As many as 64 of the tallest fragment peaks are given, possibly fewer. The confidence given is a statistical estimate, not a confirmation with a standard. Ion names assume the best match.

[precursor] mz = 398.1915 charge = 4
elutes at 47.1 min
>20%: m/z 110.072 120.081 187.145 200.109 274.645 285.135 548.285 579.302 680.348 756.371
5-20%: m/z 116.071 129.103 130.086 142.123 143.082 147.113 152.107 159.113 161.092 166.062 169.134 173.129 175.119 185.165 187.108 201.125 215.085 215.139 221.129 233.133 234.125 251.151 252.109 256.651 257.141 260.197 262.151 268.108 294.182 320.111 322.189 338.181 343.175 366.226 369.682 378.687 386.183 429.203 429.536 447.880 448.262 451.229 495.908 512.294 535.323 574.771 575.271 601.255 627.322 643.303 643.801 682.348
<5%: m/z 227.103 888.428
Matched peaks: 110.07 [immonium H], 120.08 [immonium F], 200.11 [y3^2+], 756.37 [y6], 262.15 [y2], 256.65 [y4^2+], 175.12 [y1], 627.32 [y5], 369.68 [y6-H2O^2+], 512.29 [y4], 378.69 [y6^2+], 386.18 [b3], 338.18 [int IHS], 447.88 [y11^3+], 221.13 [a2]
Possible sequences: {"TFHFDSVEDIHSR": "99%"}
PTMs: none; Mass error: +6.2 ppm; Explained intensity: 36%; Bond coverage: 8 of 12; Protein match: Leukocyte elastase inhibitor A (Serpinb1a, Q9D154); Neutral mass: 1588.737 Da; Residues the ladder does not order: T1-F2, F4-V7

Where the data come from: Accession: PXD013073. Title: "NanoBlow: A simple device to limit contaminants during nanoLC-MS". Taxon: Mus musculus. Experimental condition: material: brain tryptic digest; dose: 100 ng peptide injected. Cleavage enzyme: trypsin. Peptides were fragmented with HCD and the spectra were recorded on Q Exactive.